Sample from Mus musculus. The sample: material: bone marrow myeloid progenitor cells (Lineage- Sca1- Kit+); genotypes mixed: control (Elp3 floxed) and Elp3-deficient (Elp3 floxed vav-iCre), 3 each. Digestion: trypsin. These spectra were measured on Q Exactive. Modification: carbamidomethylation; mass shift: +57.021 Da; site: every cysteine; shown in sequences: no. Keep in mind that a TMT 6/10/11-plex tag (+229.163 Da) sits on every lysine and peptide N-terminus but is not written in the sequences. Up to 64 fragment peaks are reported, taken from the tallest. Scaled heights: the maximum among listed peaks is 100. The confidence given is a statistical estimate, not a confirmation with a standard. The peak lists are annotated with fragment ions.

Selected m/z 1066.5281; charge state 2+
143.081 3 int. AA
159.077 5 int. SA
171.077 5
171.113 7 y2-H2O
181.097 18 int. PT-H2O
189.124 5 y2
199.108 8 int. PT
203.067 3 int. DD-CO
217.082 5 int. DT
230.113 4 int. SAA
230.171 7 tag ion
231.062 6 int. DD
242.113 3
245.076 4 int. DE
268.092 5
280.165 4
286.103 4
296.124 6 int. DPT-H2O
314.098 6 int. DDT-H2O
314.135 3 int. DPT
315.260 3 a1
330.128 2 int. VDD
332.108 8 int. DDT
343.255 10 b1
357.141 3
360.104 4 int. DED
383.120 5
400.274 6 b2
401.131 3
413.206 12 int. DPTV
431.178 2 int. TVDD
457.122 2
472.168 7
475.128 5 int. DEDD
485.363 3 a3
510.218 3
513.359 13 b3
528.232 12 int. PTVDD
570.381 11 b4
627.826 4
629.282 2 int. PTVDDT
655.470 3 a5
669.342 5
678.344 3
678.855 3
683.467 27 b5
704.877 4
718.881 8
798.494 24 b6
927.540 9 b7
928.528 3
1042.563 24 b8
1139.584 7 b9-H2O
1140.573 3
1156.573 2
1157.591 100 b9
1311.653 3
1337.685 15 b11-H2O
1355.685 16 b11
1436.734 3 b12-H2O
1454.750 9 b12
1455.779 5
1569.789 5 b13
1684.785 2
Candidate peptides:
- LGLGIDEDDPTVDDTSAAV (99%)
Elemental formula: C87[13C]4H147N20[15N]O37; Calculated monoisotopic mass: 2131.0371 Da; Precursor error: +2.1 ppm; Matched intensity: 83%; Cleavages seen: 13 of 18; Specificity: one end was not made by the enzyme